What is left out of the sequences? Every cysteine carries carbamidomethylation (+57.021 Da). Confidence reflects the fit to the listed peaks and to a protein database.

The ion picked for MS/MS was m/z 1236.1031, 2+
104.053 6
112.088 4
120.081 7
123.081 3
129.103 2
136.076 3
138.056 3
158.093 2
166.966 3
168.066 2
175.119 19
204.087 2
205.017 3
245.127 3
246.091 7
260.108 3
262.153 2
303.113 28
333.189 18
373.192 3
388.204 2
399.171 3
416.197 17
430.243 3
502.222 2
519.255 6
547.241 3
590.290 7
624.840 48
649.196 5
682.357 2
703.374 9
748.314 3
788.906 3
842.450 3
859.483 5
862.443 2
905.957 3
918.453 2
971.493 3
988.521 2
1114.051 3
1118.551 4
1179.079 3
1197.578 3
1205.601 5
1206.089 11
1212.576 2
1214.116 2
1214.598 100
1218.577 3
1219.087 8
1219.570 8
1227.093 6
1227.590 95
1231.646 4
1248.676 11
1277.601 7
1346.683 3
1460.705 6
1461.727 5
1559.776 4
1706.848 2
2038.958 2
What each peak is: y1 (175.119), y2 (262.153), y3 (333.189), y5 (519.255), y6 (590.290), y7 (703.374), y8 (859.483), y9 (988.521), y11 (1248.676), y11 2+ (624.840), y12 2+ (682.357), y14 2+ (788.906), y15 2+ (862.443), y16 2+ (905.957), y21 2+ (1179.079), b2 (246.091), b3 (303.113), b4 (416.197), b5 (547.241), b7 (748.314), y1-NH3 (158.093), y2-NH3 (245.127), y5-NH3 (502.222), y8-NH3 (842.450), y9-NH3 (971.493), y10-NH3 (1118.551), y11-NH3 (1231.646), y12-NH3 (1346.683), y13-NH3 (1460.705), y14-NH3 (1559.776), y15-NH3 (1706.848), y18-NH3 (2038.958), a4 (388.204), prec-H2O 2+ (1227.093), prec-NH3 2+ (1227.590), M immonium (104.053), R-NH3 immonium (112.088), F immonium (120.081)
Putative peptide: [Carbamyl]-AMGIMNSFVNDIFERIAGEASR, probability 0.90
Mods: carbamylation on the N-terminus; Molecular formula: C105H167N31O34S2; Calculated monoisotopic mass: 2470.1733 Da; Mass error: +7.4 ppm; Share of listed intensity explained: 64%

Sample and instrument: The analysed material came from Homo sapiens. Digestion: trypsin. The fragments were produced by HCD.